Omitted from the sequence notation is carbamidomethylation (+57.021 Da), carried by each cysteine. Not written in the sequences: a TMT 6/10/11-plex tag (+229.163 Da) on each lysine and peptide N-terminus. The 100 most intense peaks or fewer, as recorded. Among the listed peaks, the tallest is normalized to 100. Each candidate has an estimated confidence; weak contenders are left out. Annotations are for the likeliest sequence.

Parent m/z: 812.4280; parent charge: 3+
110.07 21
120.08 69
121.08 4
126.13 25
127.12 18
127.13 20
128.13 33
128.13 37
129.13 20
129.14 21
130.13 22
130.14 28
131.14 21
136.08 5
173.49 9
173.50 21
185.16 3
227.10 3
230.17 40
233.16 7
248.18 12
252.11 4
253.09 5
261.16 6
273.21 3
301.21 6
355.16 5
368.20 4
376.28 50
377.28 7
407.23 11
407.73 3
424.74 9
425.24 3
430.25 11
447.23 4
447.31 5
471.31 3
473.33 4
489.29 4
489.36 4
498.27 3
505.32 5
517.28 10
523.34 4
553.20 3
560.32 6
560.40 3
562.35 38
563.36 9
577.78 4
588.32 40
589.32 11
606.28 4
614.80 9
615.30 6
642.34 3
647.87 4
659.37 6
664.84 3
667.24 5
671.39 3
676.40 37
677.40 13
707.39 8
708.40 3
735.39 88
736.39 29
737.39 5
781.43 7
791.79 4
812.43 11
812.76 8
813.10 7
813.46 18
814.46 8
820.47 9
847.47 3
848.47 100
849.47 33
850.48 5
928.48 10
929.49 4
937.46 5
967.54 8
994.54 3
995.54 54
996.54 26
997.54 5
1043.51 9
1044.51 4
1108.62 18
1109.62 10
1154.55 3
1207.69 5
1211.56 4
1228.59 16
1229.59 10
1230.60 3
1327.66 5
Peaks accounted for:
ion	m/z
imm. H	110.07
imm. F	120.08
imm. F M+1	121.08
tag reporter	126.13
tag reporter	127.12
tag reporter	127.13
tag reporter	128.13
tag reporter	128.13
tag reporter	129.13
tag reporter	129.14
tag reporter	130.13
tag reporter	130.14
tag reporter	131.14
whole tag	230.17
int(FL-CO)	233.16
int(HN)	252.11
int(DH)	253.09
int(FL)	261.16
a1	273.21
b1	301.21
y1	376.28
y1 M+1	377.28
y4 2+	407.23
y4 2+ M+1	407.73
b2	430.25
a3	489.29
b3	517.28
a4	560.32
y2	562.35
y2 M+1	563.36
y7-NH3 2+	577.78
b4	588.32
b4 M+1	589.32
y8-NH3 2+	606.28
y8 2+	614.80
y8 2+ M+1	615.30
y3-NH3	659.37
y3	676.40
y3 M+1	677.40
a5	707.39
a5 M+1	708.40
b5	735.39
b5 M+1	736.39
b5 M+2	737.39
prec 3+	812.43
prec 3+ M+1	812.76
prec 3+ M+2	813.10
a6	820.47
b6	848.47
b6 M+1	849.47
b6 M+2	850.48
y5	928.48
y5 M+1	929.49
b15 2+	937.46
a7	967.54
b7	995.54
b7 M+1	996.54
b7 M+2	997.54
y6	1043.51
y6 M+1	1044.51
b8	1108.62
b8 M+1	1109.62
y7-NH3	1154.55
b9	1207.69
y8-NH3	1211.56
y8	1228.59
y8 M+1	1229.59
y8 M+2	1230.60
y9	1327.66
Putative peptide: AESAFLFLVGQDDHNWK
Match probability: 99%
Next best: none close
Modified residues: only the fixed ones | Chemical formula: C107[13C]8H169N25[15N]2O31 | Bonds covered: 15 of 16 | Precursor neutral mass: 2434.262 Da

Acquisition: Taxon: Sus scrofa domesticus. enzyme=trypsin. Instrument: Orbitrap Fusion (fragmentation by HCD).